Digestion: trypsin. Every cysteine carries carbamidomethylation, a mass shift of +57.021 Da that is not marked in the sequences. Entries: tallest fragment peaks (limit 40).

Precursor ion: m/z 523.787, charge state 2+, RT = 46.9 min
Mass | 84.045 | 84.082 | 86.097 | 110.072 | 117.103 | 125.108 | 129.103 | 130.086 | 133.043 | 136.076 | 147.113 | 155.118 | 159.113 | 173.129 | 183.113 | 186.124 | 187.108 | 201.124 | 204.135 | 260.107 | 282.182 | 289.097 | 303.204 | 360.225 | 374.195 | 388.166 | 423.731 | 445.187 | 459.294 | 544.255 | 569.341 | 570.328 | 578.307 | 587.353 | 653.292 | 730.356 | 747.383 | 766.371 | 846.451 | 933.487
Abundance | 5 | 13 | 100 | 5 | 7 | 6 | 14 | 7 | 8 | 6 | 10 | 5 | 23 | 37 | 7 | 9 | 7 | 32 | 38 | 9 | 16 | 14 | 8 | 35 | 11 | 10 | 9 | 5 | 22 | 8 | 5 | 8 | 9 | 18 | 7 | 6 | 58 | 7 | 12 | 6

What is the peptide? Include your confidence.
LSVCQVGVGK
Chance of being right: 99%

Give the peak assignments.
m/z 84.05: immonium Q-NH3
m/z 84.08: immonium K-NH3
m/z 86.10: immonium L/I
m/z 129.10: y1-H2O
m/z 130.09: y1-NH3
m/z 133.04: immonium C(cam)
m/z 147.11: y1
m/z 173.13: a2
m/z 183.11: b2-H2O
m/z 186.12: y2-H2O
m/z 187.11: y2-NH3
m/z 201.12: b2
m/z 204.14: y2
m/z 260.11: int(VC)
m/z 282.18: b3-H2O
m/z 289.10: int(CQ)
m/z 303.20: y3
m/z 360.23: y4
m/z 374.20: y7²⁺
m/z 388.17: int(VCQ)
m/z 423.73: y8²⁺
m/z 445.19: int(CQVG)
m/z 459.29: y5
m/z 570.33: y6-NH3
m/z 587.35: y6
m/z 730.36: y7-NH3
m/z 747.38: y7
m/z 846.45: y8
m/z 933.49: y9

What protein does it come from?
Phenylalanine--tRNA ligase beta subunit (pheT, A0AB37UZB2, Helicobacter pylori), residues 61 to 70.

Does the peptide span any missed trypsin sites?
It has none.

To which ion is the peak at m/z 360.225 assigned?
You are looking at y4 at m/z 360.225, which corresponds to the last 4 residues (GVGK), charge 1+.